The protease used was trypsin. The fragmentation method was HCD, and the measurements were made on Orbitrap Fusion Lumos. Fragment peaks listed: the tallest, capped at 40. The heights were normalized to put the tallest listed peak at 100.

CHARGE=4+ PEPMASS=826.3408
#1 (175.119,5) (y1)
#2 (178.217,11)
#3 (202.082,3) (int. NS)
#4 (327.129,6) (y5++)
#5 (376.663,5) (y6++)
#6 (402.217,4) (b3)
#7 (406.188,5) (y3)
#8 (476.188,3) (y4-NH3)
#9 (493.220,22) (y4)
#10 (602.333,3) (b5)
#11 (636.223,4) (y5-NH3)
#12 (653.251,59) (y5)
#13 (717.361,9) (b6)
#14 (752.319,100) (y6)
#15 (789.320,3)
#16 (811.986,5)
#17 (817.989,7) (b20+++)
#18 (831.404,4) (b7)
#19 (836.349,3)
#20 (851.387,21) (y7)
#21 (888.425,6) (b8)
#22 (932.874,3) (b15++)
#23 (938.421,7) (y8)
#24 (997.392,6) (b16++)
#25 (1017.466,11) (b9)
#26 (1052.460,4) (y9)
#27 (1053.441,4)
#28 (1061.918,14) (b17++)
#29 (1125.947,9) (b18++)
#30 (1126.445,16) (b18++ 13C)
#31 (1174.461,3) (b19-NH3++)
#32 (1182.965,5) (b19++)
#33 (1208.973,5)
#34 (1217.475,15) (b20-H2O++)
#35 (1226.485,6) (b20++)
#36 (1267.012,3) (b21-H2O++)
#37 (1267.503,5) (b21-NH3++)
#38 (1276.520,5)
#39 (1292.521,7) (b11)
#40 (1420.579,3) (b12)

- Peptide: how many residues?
  A total of 27 residues.

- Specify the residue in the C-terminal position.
  R, that is, arginine.

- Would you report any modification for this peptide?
  Yes. Modification(s): carbamidomethylation on C3, carbamidomethylation on C10, carbamidomethylation on C14, carbamidomethylation on C23 and carbamidomethylation on C25.

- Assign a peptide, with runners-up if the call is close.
  KLC[Carbamidomethyl]SLDNGEC[Carbamidomethyl]DQFC[Carbamidomethyl]HEEQNSVVC[Carbamidomethyl]SC[Carbamidomethyl]AR (confidence 0.99)

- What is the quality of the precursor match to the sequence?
  Theoretical m/z 826.3402; mass error +0.8 ppm.

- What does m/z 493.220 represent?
  You are looking at y4 at m/z 493.220, which corresponds to the last 4 residues (SCAR), charge 1+.